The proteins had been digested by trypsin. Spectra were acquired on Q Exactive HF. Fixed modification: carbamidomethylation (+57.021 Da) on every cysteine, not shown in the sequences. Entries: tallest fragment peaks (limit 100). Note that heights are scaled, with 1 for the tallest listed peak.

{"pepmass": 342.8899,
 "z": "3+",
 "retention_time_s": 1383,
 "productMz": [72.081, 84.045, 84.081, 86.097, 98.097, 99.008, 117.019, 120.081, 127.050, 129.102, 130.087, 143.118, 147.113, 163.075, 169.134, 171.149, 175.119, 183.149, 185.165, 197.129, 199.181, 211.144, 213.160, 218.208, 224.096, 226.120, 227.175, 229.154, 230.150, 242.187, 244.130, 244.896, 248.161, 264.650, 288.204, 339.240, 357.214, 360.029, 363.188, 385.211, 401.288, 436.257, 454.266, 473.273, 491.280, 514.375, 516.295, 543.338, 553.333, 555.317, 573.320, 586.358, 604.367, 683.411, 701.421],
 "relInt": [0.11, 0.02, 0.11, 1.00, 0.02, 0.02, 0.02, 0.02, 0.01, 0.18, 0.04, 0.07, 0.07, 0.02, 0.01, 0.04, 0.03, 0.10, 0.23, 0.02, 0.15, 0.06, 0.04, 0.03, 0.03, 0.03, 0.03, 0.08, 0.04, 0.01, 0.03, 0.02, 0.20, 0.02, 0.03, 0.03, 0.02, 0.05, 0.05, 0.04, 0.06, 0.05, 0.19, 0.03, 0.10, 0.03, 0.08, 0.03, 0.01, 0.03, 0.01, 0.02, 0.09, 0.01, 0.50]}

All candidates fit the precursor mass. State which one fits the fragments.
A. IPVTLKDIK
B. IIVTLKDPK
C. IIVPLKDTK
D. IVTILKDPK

Answer: C (IIVPLKDTK). b and y ions matched in the spectrum: 2 for A, 3 for B, 7 for C and 2 for D.

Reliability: 99%
Identified fragments:
m/z 72.08: imm. V
m/z 84.08: imm. K-NH3
m/z 86.10: imm. L/I
m/z 129.10: y1-H2O
m/z 130.09: y1-NH3
m/z 147.11: y1
m/z 169.13: int. VP-CO
m/z 183.15: int. PL-CO
m/z 185.17: int. IV-CO
m/z 197.13: int. VP
m/z 199.18: a2
m/z 211.14: int. PL
m/z 213.16: int. IV
m/z 227.18: b2
m/z 230.15: y2-H2O
m/z 242.19: int. LK
m/z 244.13: int. KD
m/z 248.16: y2
m/z 339.24: int. PLK
m/z 357.21: int. LKD
m/z 363.19: y3
m/z 454.27: int. PLKD
m/z 473.27: y4-H2O
m/z 491.28: y4
m/z 555.32: int. PLKDT
m/z 586.36: y5-H2O
m/z 604.37: y5
m/z 683.41: y6-H2O
m/z 701.42: y6